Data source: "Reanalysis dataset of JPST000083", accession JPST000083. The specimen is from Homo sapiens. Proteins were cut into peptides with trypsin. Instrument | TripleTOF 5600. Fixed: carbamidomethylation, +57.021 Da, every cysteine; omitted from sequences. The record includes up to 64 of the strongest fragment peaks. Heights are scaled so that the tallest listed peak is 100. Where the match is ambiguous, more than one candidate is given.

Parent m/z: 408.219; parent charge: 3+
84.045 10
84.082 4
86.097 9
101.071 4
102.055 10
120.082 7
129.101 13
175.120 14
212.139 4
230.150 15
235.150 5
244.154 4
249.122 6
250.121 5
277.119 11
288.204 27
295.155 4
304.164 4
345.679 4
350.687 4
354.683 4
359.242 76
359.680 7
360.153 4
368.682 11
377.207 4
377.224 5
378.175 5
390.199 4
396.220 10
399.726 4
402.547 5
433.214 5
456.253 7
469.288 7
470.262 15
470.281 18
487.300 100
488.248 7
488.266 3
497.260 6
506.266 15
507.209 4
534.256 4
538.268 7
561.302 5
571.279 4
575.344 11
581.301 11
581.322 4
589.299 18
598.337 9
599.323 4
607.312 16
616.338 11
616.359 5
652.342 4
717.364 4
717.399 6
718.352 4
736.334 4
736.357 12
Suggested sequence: TKFETEQALR - 99%
Elemental formula: C53H87N15O18; Intensity explained: 75%; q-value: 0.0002; Neutral mass: 1221.635 Da; Order taken from the database: none
Labelled peaks: [(175.120, "y1 +R"), (288.204, "y2 +L"), (359.242, "y3 +A"), (487.300, "y4 +Q"), (244.154, "y4^2"), (616.338, "y5 +E"), (717.399, "y6 +T"), (497.260, "y8^2 +FE"), (561.302, "y9^2 +K"), (230.150, "b2 +TK"), (377.224, "b3 +F"), (506.266, "b4 +E"), (607.312, "b5 +T"), (304.164, "b5^2"), (736.357, "b6 +E"), (368.682, "b6^2"), (469.288, "y4-H2O"), (470.281, "y4-NH3"), (598.337, "y5-H2O"), (599.323, "y5-NH3"), (350.687, "y6-NH3^2"), (212.139, "b2-H2O"), (488.248, "b4-H2O"), (589.299, "b5-H2O"), (295.155, "b5-H2O^2"), (718.352, "b6-H2O"), (359.680, "b6-H2O^2"), (402.547, "prec-NH3^3"), (277.119, "int. FE"), (507.209, "int. FETE"), (84.045, "immonium E-H2O"), (84.082, "immonium K-NH3"), (86.097, "immonium L/I"), (101.071, "immonium Q"), (102.055, "immonium E"), (120.082, "immonium F")]